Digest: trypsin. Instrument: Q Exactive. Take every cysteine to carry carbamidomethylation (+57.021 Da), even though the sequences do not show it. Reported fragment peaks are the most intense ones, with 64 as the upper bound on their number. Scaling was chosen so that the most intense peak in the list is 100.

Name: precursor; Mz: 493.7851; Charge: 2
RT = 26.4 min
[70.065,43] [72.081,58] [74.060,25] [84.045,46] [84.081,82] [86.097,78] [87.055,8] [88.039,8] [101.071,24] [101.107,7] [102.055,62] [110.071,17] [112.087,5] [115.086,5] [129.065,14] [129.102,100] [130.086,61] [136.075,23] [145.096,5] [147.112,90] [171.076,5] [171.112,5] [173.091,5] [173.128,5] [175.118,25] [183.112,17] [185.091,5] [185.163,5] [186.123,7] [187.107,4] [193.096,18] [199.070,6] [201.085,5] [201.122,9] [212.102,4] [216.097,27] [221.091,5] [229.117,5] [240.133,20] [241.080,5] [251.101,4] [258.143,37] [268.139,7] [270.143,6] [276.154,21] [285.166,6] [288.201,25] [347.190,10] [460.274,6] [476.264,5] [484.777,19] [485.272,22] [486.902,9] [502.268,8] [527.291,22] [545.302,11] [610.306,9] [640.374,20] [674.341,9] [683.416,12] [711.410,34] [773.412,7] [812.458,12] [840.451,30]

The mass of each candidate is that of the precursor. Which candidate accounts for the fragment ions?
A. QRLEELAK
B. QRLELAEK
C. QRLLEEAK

(B)
Count of matched b and y ions: 5 for A, 9 for B and 5 for C.

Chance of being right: 99%
Assigned peaks:
ion	m/z
immonium E-H2O	84.045
immonium K-NH3	84.081
immonium L/I	86.097
a1	101.071
immonium K	101.107
immonium E	102.055
immonium R-NH3	112.087
y1-H2O	129.102
y1-NH3	130.086
y1	147.112
y2-H2O	258.143
b2-NH3	268.139
y2	276.154
b2	285.166
y3	347.190
y4	460.274
parent-H2O^2	484.777
parent-NH3^2	485.272
b4	527.291
b5	640.374
a6	683.416
b6	711.410
a7	812.458
b7	840.451